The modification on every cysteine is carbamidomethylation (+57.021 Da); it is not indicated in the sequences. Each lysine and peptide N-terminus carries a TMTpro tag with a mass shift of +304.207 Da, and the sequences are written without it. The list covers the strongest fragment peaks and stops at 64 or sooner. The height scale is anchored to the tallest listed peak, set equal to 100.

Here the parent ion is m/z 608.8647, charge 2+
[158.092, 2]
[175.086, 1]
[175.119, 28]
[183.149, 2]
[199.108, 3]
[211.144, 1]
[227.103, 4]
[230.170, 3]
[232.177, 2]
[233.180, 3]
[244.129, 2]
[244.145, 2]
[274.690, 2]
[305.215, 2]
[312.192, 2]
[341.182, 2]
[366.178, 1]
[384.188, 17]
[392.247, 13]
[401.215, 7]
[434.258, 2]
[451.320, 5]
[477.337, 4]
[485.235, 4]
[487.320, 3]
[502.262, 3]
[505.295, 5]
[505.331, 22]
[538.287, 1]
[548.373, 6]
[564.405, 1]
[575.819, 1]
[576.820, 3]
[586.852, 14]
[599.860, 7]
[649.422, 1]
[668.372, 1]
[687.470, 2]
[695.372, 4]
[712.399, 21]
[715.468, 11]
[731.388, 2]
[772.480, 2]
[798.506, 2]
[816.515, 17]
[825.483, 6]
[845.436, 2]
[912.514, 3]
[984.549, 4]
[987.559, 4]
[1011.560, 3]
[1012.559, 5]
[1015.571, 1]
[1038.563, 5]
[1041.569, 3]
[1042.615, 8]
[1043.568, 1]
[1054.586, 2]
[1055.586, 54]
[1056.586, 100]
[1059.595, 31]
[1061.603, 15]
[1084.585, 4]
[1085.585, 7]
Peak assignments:
m/z 158.092: y1-NH3
m/z 175.119: y1
m/z 305.215: whole tag
m/z 312.192: internal-PIT
m/z 384.188: y3-NH3
m/z 392.247: b1
m/z 401.215: y3
m/z 477.337: a2
m/z 485.235: y4-NH3
m/z 487.320: b2-H2O
m/z 502.262: y4
m/z 505.331: b2
m/z 538.287: internal-PITPE
m/z 599.860: p-H2O(2+)
m/z 687.470: a4
m/z 695.372: y6-NH3
m/z 712.399: y6
m/z 715.468: b4
m/z 798.506: b5-H2O
m/z 816.515: b5
m/z 825.483: y7
m/z 1042.615: b7
Ranked matches:
#1 SIPITPER [very strong]
Molecular formula: C48[13C]7H94N12[15N]2O16
Cleavages seen: 5 of 7
Species: Mus musculus
Neutral mass: 1215.715 Da
Termini: one end was not made by the enzyme
Residues the ladder does not order: P3-I4, P6-E7

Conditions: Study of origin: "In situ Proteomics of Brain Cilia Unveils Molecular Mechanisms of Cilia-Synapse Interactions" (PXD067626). The biological source of the sample is Mus musculus. Recorded for this sample: extract: streptavidin-enriched biotinylated proteins; fraction: fraction 5. Digestion: trypsin. MS/MS fragmentation: HCD.